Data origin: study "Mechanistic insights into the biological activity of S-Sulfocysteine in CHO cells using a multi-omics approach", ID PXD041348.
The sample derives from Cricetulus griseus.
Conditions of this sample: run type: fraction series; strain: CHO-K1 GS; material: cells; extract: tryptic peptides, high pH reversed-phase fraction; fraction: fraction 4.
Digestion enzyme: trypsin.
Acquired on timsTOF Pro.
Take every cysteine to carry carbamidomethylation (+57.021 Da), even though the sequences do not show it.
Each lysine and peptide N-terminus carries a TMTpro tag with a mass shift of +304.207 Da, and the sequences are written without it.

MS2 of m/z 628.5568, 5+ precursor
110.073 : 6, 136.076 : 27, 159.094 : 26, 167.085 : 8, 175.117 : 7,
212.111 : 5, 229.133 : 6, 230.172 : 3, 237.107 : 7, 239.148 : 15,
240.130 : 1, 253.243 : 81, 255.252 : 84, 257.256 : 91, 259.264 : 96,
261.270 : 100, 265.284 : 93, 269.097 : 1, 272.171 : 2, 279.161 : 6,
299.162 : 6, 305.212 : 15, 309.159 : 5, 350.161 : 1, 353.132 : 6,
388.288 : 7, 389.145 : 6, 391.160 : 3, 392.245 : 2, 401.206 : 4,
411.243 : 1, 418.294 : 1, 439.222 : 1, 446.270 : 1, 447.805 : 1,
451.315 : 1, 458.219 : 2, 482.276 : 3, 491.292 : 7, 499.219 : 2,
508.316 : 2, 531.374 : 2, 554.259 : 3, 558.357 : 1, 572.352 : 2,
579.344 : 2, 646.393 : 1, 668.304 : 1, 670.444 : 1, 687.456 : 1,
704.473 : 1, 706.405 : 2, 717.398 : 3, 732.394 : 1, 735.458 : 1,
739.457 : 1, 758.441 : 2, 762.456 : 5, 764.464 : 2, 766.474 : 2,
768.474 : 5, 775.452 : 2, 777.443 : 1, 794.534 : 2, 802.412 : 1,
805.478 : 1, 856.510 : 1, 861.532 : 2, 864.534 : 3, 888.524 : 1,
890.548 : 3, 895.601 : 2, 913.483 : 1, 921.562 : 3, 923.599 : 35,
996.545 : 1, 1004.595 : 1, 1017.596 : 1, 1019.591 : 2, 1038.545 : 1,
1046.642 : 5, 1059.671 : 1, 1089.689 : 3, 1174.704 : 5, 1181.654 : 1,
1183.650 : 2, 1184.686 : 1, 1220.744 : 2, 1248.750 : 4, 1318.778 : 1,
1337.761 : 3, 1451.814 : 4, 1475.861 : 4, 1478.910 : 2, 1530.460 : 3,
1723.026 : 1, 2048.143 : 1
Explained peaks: y1 +R (175.117) | y2 +P (272.171) | y3 +K (704.473) | y4 +W (890.548) | y6 +GV (1046.642) | y7 +Q (1174.704) | y7+++ (392.245) | y8 +Y (1337.761) | y9 +N (1451.814) | b1 +W (491.292) | b2 +K (923.599) | b5 +PPM (1248.750) | y3-NH3 (687.456) | y7-NH3++ (579.344) | b12-NH3++ (1038.545) | a2 (895.601) | a5 (1220.744) | imm. Y (136.076) | imm. W (159.094) | whole tag (305.212)
Top hit: WKPPMIDNPNYQGVWKPR
Confidence: 99%
Modified residues: only the fixed ones | Formula: C128[13C]21H227N31[15N]6O34S | Precursor error: +1.8 ppm | Matched intensity: 17% | Cleavages seen: 11 of 17 | Precursor neutral mass: 3137.748 Da | Order not shown by the fragments: P3-M5, I6-P9, G13-V14